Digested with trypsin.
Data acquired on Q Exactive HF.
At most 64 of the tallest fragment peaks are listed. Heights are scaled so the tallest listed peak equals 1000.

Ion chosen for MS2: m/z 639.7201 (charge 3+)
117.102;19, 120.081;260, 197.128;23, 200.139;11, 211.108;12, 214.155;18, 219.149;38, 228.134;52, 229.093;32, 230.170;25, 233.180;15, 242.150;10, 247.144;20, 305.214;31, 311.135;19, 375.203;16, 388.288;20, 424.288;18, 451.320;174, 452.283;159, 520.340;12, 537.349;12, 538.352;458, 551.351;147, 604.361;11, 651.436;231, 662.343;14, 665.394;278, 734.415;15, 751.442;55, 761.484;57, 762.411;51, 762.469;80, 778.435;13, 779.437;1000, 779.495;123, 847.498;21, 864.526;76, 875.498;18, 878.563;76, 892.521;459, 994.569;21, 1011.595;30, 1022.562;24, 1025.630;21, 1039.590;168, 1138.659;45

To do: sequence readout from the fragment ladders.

Precursor record: m/z 639.7201 | charge 3+ | neutral mass 1916.138 Da.

y ladder from the C-terminus, baseline water + proton = 19.018:
y1 451.320: +432.302 = K(+304.21)
y2 538.352: +87.032 = S
y3 651.436: +113.084 = L/I
y4 779.495: +128.059 = Q
y5 878.563: +99.068 = V
y6 1025.630: +147.067 = F
From the last y ion to the whole peptide (MH+): 891.52 = a gap of unknown composition

b ions read from the N-terminal end; the starting point is a proton (1.007):
b1 452.283: +451.276 = F with the terminal +304.21
b2 551.351: +99.068 = V
b3 665.394: +114.043 = N
b4 779.437: +114.043 = N
b5 892.521: +113.084 = L/I
b6 1039.590: +147.069 = F
b7 1138.659: +99.069 = V

The peptide comes out as (tmtpro)-FVNNLFVQLSK(tmtpro), calculated mass 1916.138 Da. The mass differences alone cannot distinguish L from I.

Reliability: 0.99
Marked peaks: 451.320 -> y1, 538.352 -> y2, 651.436 -> y3, 779.495 -> y4, 878.563 -> y5, 1025.630 -> y6, 452.283 -> b1, 551.351 -> b2, 665.394 -> b3, 779.437 -> b4, 892.521 -> b5, 1039.590 -> b6, 1138.659 -> b7, 520.340 -> y2-H2O, 761.484 -> y4-H2O, 762.469 -> y4-NH3, 762.411 -> b4-NH3, 875.498 -> b5-NH3, 1022.562 -> b6-NH3, 424.288 -> a1, 751.442 -> a4, 864.526 -> a5, 1011.595 -> a6, 200.139 -> int(NL-CO), 214.155 -> int(QL-CO), 219.149 -> int(FV-CO), 228.134 -> int(NL), 229.093 -> int(NN), 242.150 -> int(QL), 247.144 -> int(FV), 375.203 -> int(NLF), 120.081 -> Imm-F, 305.214 -> intact tag